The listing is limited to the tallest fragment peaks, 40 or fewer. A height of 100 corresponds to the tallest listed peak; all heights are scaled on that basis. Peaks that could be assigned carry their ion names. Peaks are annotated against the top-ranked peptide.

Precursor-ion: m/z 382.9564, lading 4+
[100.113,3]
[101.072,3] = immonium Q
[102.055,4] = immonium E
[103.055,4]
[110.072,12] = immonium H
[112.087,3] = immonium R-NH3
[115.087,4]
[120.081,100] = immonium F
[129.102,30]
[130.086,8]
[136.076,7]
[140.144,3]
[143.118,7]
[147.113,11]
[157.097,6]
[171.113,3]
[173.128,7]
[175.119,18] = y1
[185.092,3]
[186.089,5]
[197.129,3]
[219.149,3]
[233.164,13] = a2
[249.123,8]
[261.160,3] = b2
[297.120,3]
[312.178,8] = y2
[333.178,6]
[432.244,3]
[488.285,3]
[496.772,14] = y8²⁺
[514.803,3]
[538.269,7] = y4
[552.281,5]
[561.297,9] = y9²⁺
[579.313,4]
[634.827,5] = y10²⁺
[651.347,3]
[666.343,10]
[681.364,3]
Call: FIFEGQIRPEHR
Estimated probability: 99%
Modified residues: none; Monoisotopic mass: 1527.7946 Da; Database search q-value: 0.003; Precursor neutral mass: 1527.796 Da

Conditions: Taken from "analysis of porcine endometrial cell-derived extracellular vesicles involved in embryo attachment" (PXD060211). This one is from Sus scrofa domesticus. Conditions of this sample: strain: primary endometrial cells; material: extracellular vesicles from cell culture medium; medium: DMEM without fetal bovine serum. Protease for the digest: trypsin. The spectra were recorded on Q Exactive.